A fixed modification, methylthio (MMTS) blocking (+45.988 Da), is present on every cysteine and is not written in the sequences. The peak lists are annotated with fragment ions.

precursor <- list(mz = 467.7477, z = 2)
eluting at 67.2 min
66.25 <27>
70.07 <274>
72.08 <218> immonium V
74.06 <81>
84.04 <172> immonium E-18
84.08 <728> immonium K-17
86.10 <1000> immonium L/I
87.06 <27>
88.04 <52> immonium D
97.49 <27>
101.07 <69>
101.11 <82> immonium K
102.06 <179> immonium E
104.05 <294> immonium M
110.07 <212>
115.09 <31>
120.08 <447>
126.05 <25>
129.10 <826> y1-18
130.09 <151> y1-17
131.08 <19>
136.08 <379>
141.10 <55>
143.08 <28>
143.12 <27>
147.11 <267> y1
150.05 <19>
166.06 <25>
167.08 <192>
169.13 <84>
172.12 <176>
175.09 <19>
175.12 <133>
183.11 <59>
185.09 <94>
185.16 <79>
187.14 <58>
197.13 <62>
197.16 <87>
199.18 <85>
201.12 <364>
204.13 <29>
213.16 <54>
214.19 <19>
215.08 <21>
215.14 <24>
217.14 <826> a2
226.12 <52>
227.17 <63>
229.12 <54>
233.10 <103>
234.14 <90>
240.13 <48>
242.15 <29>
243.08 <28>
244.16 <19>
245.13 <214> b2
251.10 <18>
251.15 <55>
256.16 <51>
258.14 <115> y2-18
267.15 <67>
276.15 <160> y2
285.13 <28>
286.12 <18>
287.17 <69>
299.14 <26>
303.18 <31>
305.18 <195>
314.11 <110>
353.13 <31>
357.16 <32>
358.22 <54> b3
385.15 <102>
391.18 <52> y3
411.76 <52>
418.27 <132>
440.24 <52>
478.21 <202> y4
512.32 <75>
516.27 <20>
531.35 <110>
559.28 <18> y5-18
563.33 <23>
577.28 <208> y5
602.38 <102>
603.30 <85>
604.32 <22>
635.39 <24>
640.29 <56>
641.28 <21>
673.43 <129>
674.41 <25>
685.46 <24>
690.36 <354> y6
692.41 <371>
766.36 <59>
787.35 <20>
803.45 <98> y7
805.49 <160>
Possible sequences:
1. MLLVSDEK (prob. 0.99)
PTMs: none
Molecular formula: C40H71N9O14S
Calculated monoisotopic mass: 933.4841 Da
Precursor error: -3.5 ppm
Bond coverage: 7 of 7
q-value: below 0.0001
Neutral mass: 933.481 Da
Stretches of unproven order: none

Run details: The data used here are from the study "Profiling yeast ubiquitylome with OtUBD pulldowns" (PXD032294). This sample is of Saccharomyces cerevisiae origin. Sample details: material: whole cell lysate, affinity pulldown eluate; medium: YPD; time: mid-exponential phase. Proteolysis: trypsin. MS instrument: Q Exactive.